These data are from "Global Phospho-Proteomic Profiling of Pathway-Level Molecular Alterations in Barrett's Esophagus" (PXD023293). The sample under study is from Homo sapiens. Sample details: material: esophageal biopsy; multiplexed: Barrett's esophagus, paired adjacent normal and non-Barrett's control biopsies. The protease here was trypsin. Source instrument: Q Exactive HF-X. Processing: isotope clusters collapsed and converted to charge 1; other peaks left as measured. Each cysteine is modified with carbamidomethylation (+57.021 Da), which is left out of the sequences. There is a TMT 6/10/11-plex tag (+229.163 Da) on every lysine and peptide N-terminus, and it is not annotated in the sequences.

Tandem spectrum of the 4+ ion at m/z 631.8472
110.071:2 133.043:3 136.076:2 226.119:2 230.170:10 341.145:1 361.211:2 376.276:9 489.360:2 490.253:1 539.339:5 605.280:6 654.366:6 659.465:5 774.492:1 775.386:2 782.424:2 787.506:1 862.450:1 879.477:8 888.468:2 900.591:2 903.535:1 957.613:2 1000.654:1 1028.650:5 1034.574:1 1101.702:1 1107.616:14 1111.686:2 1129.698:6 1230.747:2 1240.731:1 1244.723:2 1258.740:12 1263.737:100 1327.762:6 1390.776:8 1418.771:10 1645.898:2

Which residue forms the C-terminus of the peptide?
Lysine, K.

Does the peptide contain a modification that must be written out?
Nope.

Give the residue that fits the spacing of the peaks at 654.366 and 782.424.
For a gap of 128.058, the match is glutamine (Q), with residue mass 128.059.

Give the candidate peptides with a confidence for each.
AKELGATECINPQDYK
Conf.: 0.99

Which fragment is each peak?
133.043 is C(cam) immonium; 136.076 is Y immonium; 230.170 is intact tag; 341.145 is internal-PQD; 376.276 is y1; 539.339 is y2; 654.366 is y3; 775.386 is y11-H2O(2+); 782.424 is y4; 787.506 is b3; 862.450 is y5-NH3; 879.477 is y5; 900.591 is b4; 957.613 is b5; 1000.654 is a6; 1028.650 is b6; 1101.702 is a7; 1111.686 is b7-H2O; 1129.698 is b7; 1230.747 is a8; 1240.731 is b8-H2O; 1258.740 is b8; 1390.776 is a9; 1418.771 is b9; 1645.898 is b11

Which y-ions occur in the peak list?
y1, y2, y3, y4 and y5.